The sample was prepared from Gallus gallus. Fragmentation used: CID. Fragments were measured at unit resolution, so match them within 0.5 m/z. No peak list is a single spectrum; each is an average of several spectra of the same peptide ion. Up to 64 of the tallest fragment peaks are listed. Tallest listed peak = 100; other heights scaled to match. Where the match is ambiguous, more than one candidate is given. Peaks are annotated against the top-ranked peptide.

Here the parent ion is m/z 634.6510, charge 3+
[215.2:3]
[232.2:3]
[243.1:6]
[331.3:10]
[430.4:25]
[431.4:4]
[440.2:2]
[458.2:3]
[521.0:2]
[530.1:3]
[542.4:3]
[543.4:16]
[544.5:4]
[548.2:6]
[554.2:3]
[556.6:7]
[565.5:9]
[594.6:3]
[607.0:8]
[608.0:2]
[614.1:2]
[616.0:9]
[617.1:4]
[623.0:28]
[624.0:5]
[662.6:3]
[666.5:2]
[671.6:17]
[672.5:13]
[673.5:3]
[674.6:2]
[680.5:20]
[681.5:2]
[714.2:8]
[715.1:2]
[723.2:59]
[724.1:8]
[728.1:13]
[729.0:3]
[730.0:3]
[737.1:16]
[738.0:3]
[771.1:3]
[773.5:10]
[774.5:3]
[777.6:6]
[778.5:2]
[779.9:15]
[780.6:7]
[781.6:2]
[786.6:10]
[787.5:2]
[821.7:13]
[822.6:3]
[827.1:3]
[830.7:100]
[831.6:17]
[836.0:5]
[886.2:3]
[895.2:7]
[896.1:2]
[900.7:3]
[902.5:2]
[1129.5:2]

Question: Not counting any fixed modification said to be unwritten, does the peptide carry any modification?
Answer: Yes. Reportable: carbamidomethylation on C6.

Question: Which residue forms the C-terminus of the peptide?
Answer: Arginine [R].

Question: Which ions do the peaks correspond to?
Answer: y2 232.2, y3 331.3, y4 430.4, y5 543.4, y6 672.5, y7 773.5, y8 902.5, y10(2+) 594.6, y12(2+) 723.2, y13(2+) 779.9, y14(2+) 830.7, y15(2+) 895.2, b2 243.1, b4 458.2, b9 1129.5, b9(2+) 565.5, b10(2+) 616.0, b11(2+) 680.5, b12(2+) 737.1, b13(2+) 786.6, b14(2+) 836.0, y14-18(2+) 821.7, b4-18 440.2, b11-18(2+) 671.6, b12-18(2+) 728.1, y4 M+1 431.4, y5 M+1 544.5, y6 M+1 673.5, y7 M+1 774.5

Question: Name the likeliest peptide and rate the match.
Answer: IETNPC(cam)REETEIVVGR - 0.99

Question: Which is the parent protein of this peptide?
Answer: Vitellogenin-2 (VTG2, P02845), residues 895 to 910.